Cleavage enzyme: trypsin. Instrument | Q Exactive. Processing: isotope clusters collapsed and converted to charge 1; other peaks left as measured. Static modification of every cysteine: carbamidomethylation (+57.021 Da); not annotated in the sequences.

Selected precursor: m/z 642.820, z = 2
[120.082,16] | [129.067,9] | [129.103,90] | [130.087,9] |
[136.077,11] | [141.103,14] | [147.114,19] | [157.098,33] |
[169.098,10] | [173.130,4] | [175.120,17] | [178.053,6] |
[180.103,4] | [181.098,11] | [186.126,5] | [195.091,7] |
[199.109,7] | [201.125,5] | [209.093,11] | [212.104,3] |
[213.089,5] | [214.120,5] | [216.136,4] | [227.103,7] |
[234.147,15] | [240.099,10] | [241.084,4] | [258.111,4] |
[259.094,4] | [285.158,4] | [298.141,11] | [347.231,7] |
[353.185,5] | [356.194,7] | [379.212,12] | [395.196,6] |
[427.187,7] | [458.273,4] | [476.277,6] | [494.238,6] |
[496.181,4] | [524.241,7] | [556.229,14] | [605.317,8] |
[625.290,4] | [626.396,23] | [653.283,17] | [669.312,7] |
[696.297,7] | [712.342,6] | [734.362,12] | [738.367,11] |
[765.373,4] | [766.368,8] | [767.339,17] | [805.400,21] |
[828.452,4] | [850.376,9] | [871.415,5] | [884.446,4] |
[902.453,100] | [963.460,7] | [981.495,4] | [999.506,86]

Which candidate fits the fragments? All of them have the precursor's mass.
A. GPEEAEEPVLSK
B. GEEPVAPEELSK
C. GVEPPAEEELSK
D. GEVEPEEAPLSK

Select C (GVEPPAEEELSK).

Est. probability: 99%
Interpreted peaks:
y1: 147.114
y2: 234.147
y3: 347.231
y4: 476.277
y5: 605.317
y6: 734.362
y7: 805.400
y8: 902.453
y9: 999.506
b2: 157.098
y1-17: 130.087
y2-18: 216.136
y8-18: 884.446
y9-18: 981.495
a2: 129.103
PA-28 internal: 141.103
PA internal: 169.098
LS-28 internal: 173.130
EP-28 internal: 199.109
LS internal: 201.125
EP-18 internal: 209.093
EP internal: 227.103
EE-18 internal: 241.084
EE internal: 259.094
PAE internal: 298.141
EPPA internal: 395.196
PAEE internal: 427.187
PPAEE internal: 524.241
PAEEE internal: 556.229
PPAEEE internal: 653.283
PAEEEL internal: 669.312